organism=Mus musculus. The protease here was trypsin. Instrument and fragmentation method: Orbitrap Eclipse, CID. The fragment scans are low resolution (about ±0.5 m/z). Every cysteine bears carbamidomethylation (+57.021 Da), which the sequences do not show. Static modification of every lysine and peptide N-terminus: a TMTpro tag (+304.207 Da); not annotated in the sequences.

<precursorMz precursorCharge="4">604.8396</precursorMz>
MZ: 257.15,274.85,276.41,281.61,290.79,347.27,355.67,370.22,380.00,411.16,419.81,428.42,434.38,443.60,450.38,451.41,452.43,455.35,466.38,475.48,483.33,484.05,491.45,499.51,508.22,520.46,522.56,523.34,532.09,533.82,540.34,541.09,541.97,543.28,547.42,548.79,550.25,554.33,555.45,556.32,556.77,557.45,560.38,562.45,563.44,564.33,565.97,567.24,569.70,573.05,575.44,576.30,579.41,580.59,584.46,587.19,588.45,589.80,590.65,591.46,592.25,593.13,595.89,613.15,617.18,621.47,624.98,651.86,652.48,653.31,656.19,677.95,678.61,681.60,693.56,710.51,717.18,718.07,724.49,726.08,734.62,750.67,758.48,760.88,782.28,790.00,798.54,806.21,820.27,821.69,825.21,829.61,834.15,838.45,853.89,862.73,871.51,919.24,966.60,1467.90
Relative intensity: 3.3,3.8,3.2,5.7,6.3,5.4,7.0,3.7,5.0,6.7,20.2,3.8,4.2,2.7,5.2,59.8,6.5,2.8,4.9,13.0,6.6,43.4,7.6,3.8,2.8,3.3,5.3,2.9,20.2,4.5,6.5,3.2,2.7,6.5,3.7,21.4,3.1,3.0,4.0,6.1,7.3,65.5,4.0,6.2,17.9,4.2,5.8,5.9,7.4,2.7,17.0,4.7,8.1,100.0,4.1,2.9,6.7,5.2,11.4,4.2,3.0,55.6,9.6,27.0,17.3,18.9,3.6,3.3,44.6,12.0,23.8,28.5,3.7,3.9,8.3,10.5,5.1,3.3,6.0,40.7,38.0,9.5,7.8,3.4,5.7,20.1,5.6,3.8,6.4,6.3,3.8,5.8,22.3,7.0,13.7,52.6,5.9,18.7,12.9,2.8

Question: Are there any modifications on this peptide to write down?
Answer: No.

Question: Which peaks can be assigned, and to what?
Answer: 451.41: y1 +K, 580.59: y2 +E, 693.56: y3 +I, 750.67: y4 +G, 821.69: y5 +A, 475.48: y6^2+ +Q, 532.09: y7^2+ +L, 588.45: y8^2+ +L, 617.18: y9^2+ +G, 652.48: y10^2+ +A, 726.08: y11^2+ +F, 563.44: b2 +EE, 710.51: b3 +F, 838.45: b4 +Q, 419.81: b4^2+, 966.60: b5 +Q, 484.05: b5^2+, 557.45: b6^2+ +F, 593.13: b7^2+ +A, 621.47: b8^2+ +G, 677.95: b9^2+ +L, 1467.90: b10 +L, 734.62: b10^2+, 834.15: b12^2+ +QA, 862.73: b13^2+ +G, 562.45: y2-H2O, 579.41: y8-H2O^2+, 853.89: b13-H2O^2+ or y13^2+, 452.43: y1 isotope, 564.33: b2 isotope

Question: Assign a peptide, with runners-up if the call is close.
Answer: EEFQQFAGLLQAGIEK, probability 0.99

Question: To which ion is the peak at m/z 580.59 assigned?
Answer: Ion y2 is the peak at m/z 580.59: the last 2 residues (EK), charge 1+.